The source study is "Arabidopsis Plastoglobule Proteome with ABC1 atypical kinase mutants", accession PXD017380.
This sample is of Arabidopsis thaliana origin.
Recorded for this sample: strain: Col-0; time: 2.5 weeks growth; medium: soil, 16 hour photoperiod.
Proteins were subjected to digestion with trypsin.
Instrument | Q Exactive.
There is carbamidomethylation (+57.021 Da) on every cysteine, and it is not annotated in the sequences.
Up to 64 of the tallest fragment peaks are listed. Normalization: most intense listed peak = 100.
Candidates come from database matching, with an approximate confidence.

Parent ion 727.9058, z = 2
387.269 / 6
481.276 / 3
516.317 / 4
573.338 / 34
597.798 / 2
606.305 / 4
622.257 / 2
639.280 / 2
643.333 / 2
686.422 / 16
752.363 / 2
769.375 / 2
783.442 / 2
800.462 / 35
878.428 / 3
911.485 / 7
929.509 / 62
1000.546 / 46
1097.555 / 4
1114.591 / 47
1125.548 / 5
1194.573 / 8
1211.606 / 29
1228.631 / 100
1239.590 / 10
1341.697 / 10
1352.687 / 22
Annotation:
387.269 y3
516.317 y4
573.338 y5
686.422 y6
800.462 y7
929.509 y8
1000.546 y9
1114.591 y10
1228.631 y11
783.442 y7-NH3
1097.555 y10-NH3
1211.606 y11-NH3
606.305 y11-NH3++
752.363 b7-NH3
Match: ILNNAENLGEVLR
P(correct): 99%
Alternatives: none in contention
Modifications: none
Precursor mass error: +5.6 ppm
Intensity explained: 84%
Bonds covered: 9 of 12
Observed mass: 1453.797 Da
Order not shown by the fragments: V11-R13